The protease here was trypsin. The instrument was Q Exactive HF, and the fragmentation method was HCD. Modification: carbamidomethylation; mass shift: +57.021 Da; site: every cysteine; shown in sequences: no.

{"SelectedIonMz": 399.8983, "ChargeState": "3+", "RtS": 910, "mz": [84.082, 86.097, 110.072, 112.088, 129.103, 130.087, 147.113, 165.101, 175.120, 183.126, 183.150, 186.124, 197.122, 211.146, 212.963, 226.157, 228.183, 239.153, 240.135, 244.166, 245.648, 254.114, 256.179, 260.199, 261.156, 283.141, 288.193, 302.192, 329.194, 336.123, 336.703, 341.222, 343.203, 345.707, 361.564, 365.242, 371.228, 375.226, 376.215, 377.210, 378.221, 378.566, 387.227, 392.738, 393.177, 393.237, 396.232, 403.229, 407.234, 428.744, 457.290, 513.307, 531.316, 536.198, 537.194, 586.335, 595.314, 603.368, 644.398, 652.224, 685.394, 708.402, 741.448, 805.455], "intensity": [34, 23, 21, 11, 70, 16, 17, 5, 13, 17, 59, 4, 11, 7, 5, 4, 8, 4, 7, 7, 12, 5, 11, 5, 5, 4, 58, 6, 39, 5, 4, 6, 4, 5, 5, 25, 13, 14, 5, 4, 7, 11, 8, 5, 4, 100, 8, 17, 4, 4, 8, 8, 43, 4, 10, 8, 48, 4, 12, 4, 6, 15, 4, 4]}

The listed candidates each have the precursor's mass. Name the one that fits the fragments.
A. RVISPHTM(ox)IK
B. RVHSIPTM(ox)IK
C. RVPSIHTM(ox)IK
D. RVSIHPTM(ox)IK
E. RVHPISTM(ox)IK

RVHPISTM(ox)IK, listed as E. b and y ions matched to peaks: 6 for A, 10 for B, 6 for C, 7 for D and 15 for E.

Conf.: 99%
Fragment assignments:
m/z 84.082: Imm-K-NH3
m/z 86.097: Imm-L/I
m/z 110.072: Imm-H
m/z 112.088: Imm-R-NH3
m/z 129.103: y1-H2O
m/z 130.087: y1-NH3
m/z 147.113: y1
m/z 183.150: int PI-CO
m/z 197.122: b3(2+)
m/z 211.146: int PI
m/z 228.183: a2
m/z 239.153: b2-NH3
m/z 245.648: b4(2+)
m/z 256.179: b2
m/z 260.199: y2
m/z 302.192: b5(2+)
m/z 336.123: int STM(ox)
m/z 336.703: b6-H2O(2+)
m/z 345.707: b6(2+)
m/z 365.242: a3
m/z 371.228: y7-CH4SO(2+)
m/z 375.226: b3-H2O
m/z 376.215: b3-NH3
m/z 378.566: precursor-CH4SO(3+)
m/z 387.227: b7-H2O(2+)
m/z 393.237: b3
m/z 396.232: b7(2+)
m/z 403.229: y7(2+)
m/z 407.234: y3
m/z 531.316: y5-CH4SO
m/z 595.314: y5
m/z 603.368: b5
m/z 644.398: y6-CH4SO
m/z 708.402: y6
m/z 805.455: y7